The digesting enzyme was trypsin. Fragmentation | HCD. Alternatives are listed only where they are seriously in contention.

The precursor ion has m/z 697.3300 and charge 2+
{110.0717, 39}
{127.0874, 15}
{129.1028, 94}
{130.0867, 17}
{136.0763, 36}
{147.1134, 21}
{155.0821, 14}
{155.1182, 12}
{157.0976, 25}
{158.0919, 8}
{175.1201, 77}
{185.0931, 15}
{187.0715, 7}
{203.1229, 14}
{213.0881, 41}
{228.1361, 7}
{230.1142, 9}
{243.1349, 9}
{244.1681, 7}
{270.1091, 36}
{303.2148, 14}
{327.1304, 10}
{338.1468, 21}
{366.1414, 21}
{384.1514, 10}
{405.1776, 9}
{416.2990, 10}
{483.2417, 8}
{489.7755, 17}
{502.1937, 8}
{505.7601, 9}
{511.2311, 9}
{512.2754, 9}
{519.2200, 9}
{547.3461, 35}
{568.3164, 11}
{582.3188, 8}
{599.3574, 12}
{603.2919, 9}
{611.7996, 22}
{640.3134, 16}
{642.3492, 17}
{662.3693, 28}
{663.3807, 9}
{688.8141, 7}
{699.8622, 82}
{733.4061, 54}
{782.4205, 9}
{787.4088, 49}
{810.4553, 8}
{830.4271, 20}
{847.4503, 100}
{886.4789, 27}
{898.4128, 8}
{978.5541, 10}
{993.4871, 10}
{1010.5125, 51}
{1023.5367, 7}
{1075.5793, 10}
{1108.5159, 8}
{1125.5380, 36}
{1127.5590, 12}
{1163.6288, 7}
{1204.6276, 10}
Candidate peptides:
  GGGPDYNADMLKR, 99%
Monoisotopic mass: 1392.6456 Da; Error: -0.1 ppm; Backbone bonds with an ion: 11 of 12; Stretches of unproven order: none
Matched peaks: 127.0874: internal GP-CO | 136.0763: immonium Y | 155.0821: internal GP | 158.0919: y1-NH3 | 175.1201: y1 | 185.0931: internal PD-CO | 187.0715: internal AD | 213.0881: internal PD | 270.1091: internal GPD | 303.2148: y2 | 327.1304: internal GGPD | 366.1414: b5-H2O | 384.1514: b5 | 416.2990: y3 | 505.7601: y8²⁺ | 547.3461: y4 | 603.2919: y10-NH3²⁺ | 611.7996: y10²⁺ | 640.3134: y11²⁺ | 662.3693: y5 | 688.8141: precursor-NH3²⁺ | 733.4061: y6 | 830.4271: y7-NH3 | 847.4503: y7 | 993.4871: y8-NH3 | 1010.5125: y8 | 1108.5159: y9-NH3 | 1125.5380: y9